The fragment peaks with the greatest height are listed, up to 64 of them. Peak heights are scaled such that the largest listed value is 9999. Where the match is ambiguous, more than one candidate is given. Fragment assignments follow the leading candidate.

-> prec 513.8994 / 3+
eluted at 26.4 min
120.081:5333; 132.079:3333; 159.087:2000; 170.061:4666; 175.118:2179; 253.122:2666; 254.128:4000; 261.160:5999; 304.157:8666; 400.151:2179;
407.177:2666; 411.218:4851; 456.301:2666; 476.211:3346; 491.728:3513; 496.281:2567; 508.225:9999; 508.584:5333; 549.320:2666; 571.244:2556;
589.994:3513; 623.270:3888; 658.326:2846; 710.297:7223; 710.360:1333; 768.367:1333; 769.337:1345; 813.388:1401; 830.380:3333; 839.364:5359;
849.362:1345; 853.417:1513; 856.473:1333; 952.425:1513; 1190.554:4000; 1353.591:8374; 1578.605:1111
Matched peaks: 175.12 y1; 304.16 y2; 476.21 y4; 623.27 y5; 710.30 y6; 839.36 y7; 952.43 y8; 1190.55 y10; 1353.59 y11; 830.38 b6; 159.09 a1; 508.23 parent-NH3+++; 120.08 F immonium
Ranked matches: {"WYTHIESFGDER": "99%"}
Elemental formula: C70H94N18O22 | Monoisotopic mass: 1538.6790 Da | Intensity explained: 49% | Cleavages seen: 9 of 11 | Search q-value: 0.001 | Observed mass: 1538.676 Da

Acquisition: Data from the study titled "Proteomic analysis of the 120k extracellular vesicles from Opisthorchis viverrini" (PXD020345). The sample was sourced from Opisthorchis viverrini. The sample: material: 120k extracellular vesicles from adult worm excretory/secretory products; medium: RPMI 1640 with 1% glucose; extract: surface peptides (trypsin shaving). Cleavage enzyme: trypsin. Acquisition was done on TripleTOF 6600.